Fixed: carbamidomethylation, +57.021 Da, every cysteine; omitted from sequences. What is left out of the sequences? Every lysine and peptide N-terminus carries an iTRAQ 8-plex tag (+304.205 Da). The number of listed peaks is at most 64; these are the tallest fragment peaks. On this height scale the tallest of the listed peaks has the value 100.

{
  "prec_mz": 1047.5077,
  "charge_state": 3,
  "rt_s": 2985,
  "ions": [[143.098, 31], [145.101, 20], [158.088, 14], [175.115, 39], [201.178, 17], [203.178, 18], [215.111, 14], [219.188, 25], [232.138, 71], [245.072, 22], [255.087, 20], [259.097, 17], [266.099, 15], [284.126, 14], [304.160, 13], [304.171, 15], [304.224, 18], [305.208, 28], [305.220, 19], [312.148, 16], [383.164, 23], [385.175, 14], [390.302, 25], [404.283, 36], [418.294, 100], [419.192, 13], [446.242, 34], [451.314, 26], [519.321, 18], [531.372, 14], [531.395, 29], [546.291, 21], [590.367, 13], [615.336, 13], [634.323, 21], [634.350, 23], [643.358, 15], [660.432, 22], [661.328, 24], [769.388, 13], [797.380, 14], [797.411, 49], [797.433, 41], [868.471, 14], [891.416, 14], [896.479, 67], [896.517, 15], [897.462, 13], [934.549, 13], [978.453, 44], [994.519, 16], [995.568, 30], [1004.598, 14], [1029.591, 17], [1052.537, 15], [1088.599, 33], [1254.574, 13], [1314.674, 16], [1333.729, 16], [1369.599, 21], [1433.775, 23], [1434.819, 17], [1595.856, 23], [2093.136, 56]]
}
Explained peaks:
304.160 → y2
546.291 → y4
661.328 → y5
891.416 → y7
978.453 → y8
1254.574 → y10
1369.599 → y11
404.283 → b1
519.321 → b2
634.323 → b3
797.411 → b4
896.479 → b5
1052.537 → b7
1314.674 → b9
304.171 → int. VGF
Sequence: VDDYVVGFDELGGTDEFSTEDLEER 0.99
Mods: only the fixed ones
Chemical formula: C129[13C]7H202N31[15N]O53
Calculated mass: 3139.4300 Da
Error: +22.7 ppm
Observed mass: 3139.501 Da
Order not shown by the fragments: V6-G7, F8-D9, E10-T14, E16-F17, T19-E20, L22-E23, E24-R25

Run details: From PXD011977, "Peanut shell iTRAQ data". The sample material stems from Arachis hypogaea. Experimental condition: run type: fraction series; material: shell; extract: high-pH reversed-phase peptide fraction; itraq channels: mixed treatment conditions. Digested with trypsin. Instrument for these spectra: TripleTOF 5600.